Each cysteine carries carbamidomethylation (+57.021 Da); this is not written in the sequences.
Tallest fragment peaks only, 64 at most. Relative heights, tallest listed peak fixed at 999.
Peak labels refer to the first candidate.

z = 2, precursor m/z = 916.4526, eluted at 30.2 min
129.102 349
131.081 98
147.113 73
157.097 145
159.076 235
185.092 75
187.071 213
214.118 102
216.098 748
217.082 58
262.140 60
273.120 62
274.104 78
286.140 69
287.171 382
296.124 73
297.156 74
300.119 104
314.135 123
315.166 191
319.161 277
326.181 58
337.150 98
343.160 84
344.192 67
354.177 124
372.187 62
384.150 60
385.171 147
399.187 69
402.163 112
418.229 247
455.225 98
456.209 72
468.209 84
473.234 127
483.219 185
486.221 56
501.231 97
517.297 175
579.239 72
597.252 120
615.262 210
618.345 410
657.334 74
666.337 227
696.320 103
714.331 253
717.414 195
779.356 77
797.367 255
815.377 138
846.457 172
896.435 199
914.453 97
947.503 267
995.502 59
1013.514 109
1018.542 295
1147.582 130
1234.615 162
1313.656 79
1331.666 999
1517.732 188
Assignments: 147.113 -> y1 +K, 262.140 -> y2 +D, 319.161 -> y3 +G, 418.229 -> y4 +V, 517.297 -> y5 +V, 618.345 -> y6 +T, 717.414 -> y7 +V, 846.457 -> y8 +E, 947.503 -> y9 +T, 1018.542 -> y10 +A, 1147.582 -> y11 +E, 1234.615 -> y12 +S, 1331.666 -> y13 +P, 666.337 -> y13^2+, 1517.732 -> y15 +GE, 159.076 -> b2 +SA, 216.098 -> b3 +G, 315.166 -> b4 +V, 372.187 -> b5 +G, 501.231 -> b6 +E, 129.102 -> y1-H2O, 1313.656 -> y13-H2O, 657.334 -> y13-H2O^2+, 297.156 -> b4-H2O, 354.177 -> b5-H2O, 483.219 -> b6-H2O, 131.081 -> a2, 287.171 -> a4, 344.192 -> a5, 473.234 -> a6, 157.097 -> internal GV, 185.092 -> internal PS, 187.071 -> internal GE, 214.118 -> internal GVG, 217.082 -> internal SE, 286.140 -> internal VGE, 296.124 -> internal EPS-H2O, 314.135 -> internal EPS, 343.160 -> internal GVGE, 385.171 -> internal PSEA, 486.221 -> internal PSEAT, 615.262 -> internal PSEATE
Sequence: SAGVGEPSEATEVTVVGDK
Confidence: 99%
Chemical formula: C76H126N20O32
Monoisotopic mass: 1830.8847 Da
Backbone bonds with an ion: 17 of 18
Protein's organism: Homo sapiens

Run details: In terms of species, the sample is from Homo sapiens. Experimental condition: clinical group: histologically normal; time: adult; material: heart; extract: basic reversed-phase peptide fractionation; method: basic reversed-phase fractionation, LTQ Orbitrap Velos; fraction: 04. Fragmentation by HCD.